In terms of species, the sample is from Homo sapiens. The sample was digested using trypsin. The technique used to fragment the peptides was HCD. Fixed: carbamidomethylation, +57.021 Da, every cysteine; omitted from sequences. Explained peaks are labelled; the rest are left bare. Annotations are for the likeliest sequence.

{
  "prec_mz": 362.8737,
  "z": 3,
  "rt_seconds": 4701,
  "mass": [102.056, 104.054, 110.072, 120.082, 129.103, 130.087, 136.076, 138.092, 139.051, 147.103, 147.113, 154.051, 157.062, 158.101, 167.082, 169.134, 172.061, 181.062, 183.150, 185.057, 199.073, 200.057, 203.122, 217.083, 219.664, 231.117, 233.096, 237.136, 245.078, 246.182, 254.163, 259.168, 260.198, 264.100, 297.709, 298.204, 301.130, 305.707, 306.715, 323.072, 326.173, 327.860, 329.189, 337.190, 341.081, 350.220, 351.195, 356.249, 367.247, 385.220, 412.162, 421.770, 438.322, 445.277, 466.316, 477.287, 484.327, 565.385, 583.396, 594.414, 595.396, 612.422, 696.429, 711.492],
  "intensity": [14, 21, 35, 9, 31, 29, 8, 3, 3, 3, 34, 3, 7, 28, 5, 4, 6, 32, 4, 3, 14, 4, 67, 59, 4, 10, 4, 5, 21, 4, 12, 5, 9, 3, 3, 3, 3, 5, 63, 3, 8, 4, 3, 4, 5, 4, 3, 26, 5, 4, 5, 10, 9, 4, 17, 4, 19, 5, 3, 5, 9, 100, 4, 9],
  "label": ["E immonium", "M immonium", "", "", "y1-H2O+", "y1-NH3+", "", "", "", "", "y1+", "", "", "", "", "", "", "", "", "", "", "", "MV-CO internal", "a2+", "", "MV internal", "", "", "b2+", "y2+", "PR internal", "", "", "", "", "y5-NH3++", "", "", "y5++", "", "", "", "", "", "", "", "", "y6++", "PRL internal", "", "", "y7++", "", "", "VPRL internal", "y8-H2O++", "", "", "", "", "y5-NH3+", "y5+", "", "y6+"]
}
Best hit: DEMVPRLVK - near certain
Mods: none
Error: +8.2 ppm
Intensity explained: 64%
Cleavages seen: 5 of 8
From protein: Protein RCC2 (RCC2, Q9P258)
Species: Homo sapiens
Neutral mass: 1085.599 Da